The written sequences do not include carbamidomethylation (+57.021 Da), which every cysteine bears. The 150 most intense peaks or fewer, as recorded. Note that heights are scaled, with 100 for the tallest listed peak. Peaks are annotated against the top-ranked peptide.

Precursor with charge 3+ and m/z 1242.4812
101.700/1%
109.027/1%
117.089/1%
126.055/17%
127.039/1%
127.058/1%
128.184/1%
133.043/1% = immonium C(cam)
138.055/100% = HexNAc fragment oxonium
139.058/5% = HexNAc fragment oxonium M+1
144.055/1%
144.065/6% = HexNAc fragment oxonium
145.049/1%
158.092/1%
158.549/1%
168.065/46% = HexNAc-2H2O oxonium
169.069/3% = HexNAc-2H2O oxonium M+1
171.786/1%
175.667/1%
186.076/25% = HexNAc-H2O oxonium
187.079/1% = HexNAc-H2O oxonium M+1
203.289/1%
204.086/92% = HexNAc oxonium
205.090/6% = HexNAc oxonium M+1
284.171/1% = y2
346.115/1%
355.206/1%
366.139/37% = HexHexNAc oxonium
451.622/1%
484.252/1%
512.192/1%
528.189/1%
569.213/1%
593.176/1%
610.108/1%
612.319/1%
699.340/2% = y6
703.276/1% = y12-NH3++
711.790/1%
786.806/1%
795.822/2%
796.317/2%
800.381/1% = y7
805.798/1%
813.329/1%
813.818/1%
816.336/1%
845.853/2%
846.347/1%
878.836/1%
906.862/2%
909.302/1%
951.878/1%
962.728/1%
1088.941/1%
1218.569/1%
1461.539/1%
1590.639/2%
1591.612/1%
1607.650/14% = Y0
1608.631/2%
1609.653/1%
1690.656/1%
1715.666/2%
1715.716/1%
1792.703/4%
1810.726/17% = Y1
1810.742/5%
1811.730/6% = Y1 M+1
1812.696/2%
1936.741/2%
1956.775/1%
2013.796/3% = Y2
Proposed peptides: {"NACCSTNTSQEAHK plus an N-glycan near 2118 Da; its composition is open": "90%"}

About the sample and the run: The digestion used trypsin. MS used: Orbitrap Fusion Lumos.